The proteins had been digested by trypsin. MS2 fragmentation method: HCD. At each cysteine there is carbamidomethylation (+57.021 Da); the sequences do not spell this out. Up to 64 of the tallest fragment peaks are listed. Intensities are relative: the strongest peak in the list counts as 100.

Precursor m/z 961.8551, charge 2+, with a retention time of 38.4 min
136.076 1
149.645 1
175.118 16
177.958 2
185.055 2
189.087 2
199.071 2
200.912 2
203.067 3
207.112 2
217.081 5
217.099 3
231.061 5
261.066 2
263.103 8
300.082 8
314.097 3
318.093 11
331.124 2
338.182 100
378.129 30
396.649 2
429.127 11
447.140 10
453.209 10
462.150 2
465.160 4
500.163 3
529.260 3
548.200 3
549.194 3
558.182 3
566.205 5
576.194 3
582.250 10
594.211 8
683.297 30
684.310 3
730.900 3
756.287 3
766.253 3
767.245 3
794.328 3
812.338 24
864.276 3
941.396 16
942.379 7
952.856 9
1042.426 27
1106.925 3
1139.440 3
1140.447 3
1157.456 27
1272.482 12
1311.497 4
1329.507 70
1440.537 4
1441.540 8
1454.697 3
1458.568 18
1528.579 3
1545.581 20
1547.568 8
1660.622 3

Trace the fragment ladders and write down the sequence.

The precursor ion (m/z 961.8551, charge 2+) has a neutral mass of 1921.696 Da.

Reading the y ions from the C-terminus, with water plus a proton (19.018) as the start:
y1 175.118: +156.100 = R
y2 338.182: +163.064 = Y
y3 453.209: +115.027 = D
y4 582.250: +129.041 = E
y5 683.297: +101.047 = T
y6 812.338: +129.041 = E
y7 941.396: +129.058 = E
y8 1042.426: +101.030 = T
y9 1157.456: +115.030 = D
y10 1272.482: +115.026 = D
y11 1329.507: +57.025 = G
y13 1545.581: +216.074 = a gap that may be D + T, or E + S (this step gives no order)
y14 1660.622: +115.041 = D
Step from the last y ion to MH+: 262.08 = a gap that may be D + F, or D + M(+15.99), or M + M (this step gives no order)

Reading from the N-terminal end, the b series starts at a proton (1.007):
b2 263.103: +262.096 = a gap that may be D + F, or M + M (this step gives no order)
b3 378.129: +115.026 = D
b4 465.160: +87.031 = S
b5 594.211: +129.051 = E
b7 766.253: +172.042 = a gap that may be D + G (this step gives no order)

The steps fix {262.096}DSEGDDTEETEDYR, where a mass stands for residues that they leave open.

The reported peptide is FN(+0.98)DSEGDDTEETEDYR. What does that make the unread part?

The gap of 262.096 is FN(+0.98), calculated 262.095.
The whole peptide comes to 1921.697 Da, against 1921.696 measured.

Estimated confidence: near certain, 99%
Peaks accounted for: [(175.12, "y1"), (338.18, "y2"), (453.21, "y3"), (582.25, "y4"), (683.30, "y5"), (812.34, "y6"), (941.40, "y7"), (1042.43, "y8"), (1157.46, "y9"), (1272.48, "y10"), (1329.51, "y11"), (1545.58, "y13"), (1660.62, "y14"), (263.10, "b2"), (378.13, "b3"), (465.16, "b4"), (594.21, "b5"), (766.25, "b7"), (794.33, "y6-H2O"), (1139.44, "y9-H2O"), (1311.50, "y11-H2O"), (1440.54, "y12-H2O"), (1441.54, "y12-NH3"), (576.19, "b5-H2O"), (566.21, "a5"), (952.86, "precursor-H2O^2+"), (185.06, "int. DS-H2O"), (189.09, "int. SE-CO"), (199.07, "int. SE-H2O"), (203.07, "int. DS"), (217.08, "int. SE"), (231.06, "int. N(+0.98)D"), (300.08, "int. N(+0.98)DS-H2O"), (318.09, "int. N(+0.98)DS"), (136.08, "imm(Y)"), (1140.45, "y9-H2O M+1")]